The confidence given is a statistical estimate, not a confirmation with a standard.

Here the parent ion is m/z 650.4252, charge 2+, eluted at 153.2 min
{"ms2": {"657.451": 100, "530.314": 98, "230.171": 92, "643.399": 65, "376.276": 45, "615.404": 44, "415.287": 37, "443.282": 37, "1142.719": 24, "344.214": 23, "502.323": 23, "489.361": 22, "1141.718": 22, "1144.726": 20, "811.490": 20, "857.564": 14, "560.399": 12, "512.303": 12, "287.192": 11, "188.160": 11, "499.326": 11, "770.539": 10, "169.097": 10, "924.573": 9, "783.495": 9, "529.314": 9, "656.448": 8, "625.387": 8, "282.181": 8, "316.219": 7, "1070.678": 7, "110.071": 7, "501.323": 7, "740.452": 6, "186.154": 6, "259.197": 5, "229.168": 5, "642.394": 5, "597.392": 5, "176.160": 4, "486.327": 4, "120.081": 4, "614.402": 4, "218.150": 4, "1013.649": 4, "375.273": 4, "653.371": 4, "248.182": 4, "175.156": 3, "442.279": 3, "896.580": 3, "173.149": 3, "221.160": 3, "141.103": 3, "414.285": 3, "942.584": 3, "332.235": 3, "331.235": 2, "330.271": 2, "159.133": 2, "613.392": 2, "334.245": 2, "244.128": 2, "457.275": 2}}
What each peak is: int(PA-CO) = 141.103, int(PA) = 169.097, intact tag = 230.171, int(GVS) = 244.128, a1 = 259.197, int(LPA) = 282.181, b1 = 287.192, a2 = 316.219, b2 = 344.214, y1 = 376.276, a3 = 415.287, b3 = 443.282, y2 = 489.361, a4 = 502.323, b4-H2O = 512.303, b4 = 530.314, y3 = 560.399, a5 = 615.404, b5-H2O = 625.387, b5 = 643.399, y4 = 657.451, b6 = 740.452, y5 = 770.539, a7 = 783.495, b7 = 811.490, y6 = 857.564, a8 = 896.580, b8 = 924.573, y8 = 1013.649
Call: [TMT6plex]-GGVSLPALK[TMT6plex]
Est. probability: 99%
Close rivals: n/a
Mods: a TMT 6/10/11-plex tag on the N-terminus and a TMT 6/10/11-plex tag on K9; Molecular formula: C54[13C]8H108N12[15N]2O15; Mass error: +2.4 ppm; Bonds covered: 8 of 8

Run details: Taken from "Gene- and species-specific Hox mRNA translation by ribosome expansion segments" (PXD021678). Sample from Mus musculus. The study asks how a stem-loop in the 5' UTR of mouse Hoxa9 mRNA recruits ribosomes through rRNA expansion segment ES9S. RNA-protein complexes were pulled down with 4xS1m-aptamer fusion RNAs (Hoxa9 elements P3 and P4 in C3H/10T1/2 cell lysate; Hoxa9 IRES180 and an unrelated viral IRES in E11.5 embryo lysate) against an aptamer-only control, and quantified by TMT 6plex. Proteins were subjected to digestion with trypsin. Note that the data were acquired on LTQ Orbitrap Elite with HCD fragmentation.